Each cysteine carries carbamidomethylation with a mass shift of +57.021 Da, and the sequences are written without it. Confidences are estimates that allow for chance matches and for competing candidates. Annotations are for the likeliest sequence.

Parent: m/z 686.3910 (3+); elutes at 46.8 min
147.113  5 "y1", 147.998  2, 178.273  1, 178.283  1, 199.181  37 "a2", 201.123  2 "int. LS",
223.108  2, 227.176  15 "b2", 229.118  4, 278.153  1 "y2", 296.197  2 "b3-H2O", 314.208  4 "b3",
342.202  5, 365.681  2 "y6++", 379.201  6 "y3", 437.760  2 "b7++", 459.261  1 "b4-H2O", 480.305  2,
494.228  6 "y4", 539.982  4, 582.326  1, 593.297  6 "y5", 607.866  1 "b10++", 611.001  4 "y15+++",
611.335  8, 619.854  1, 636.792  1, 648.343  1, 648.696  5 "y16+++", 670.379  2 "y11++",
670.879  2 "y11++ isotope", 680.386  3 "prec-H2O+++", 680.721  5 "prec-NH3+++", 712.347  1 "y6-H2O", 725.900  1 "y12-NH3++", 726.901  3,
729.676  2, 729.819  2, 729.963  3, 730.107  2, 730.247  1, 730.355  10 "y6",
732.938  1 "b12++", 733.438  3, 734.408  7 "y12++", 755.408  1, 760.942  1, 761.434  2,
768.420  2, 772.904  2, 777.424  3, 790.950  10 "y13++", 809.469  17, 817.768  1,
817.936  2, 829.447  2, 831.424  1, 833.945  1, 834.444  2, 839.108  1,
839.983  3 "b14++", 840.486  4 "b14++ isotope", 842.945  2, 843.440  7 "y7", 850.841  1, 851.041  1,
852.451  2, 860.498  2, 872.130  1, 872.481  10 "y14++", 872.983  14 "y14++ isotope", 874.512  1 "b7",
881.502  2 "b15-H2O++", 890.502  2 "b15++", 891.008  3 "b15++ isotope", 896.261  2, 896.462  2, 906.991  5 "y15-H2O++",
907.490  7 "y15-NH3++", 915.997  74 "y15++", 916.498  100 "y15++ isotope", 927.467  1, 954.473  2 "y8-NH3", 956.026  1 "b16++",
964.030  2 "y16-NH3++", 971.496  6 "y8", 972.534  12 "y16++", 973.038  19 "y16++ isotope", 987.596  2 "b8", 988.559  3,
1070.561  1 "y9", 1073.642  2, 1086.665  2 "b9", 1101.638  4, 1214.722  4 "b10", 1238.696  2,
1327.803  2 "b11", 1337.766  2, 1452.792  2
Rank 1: LLSYIQRLVQIHVDTMK
Confidence in the match: 99%
Modified residues: none
Formula: C93H157N25O25S
Monoisotopic mass: 2056.1503 Da
Precursor mass error: +0.4 ppm
Share of listed intensity explained: 78%
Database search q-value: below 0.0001
Source protein: Deoxynucleoside triphosphate triphosphohydrolase SAMHD1 (SAMHD1, Q9Y3Z3)
Taxon: Homo sapiens
Residues the ladder does not order: none

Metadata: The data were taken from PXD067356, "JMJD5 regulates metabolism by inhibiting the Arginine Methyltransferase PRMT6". The study's record names Homo sapiens and Mus musculus. Recorded for this sample: genotype: JMJD5 catalytically dead mutant. The proteins were cleaved with trypsin. The measurements used Orbitrap Fusion Lumos as the mass spectrometer and HCD for fragmentation.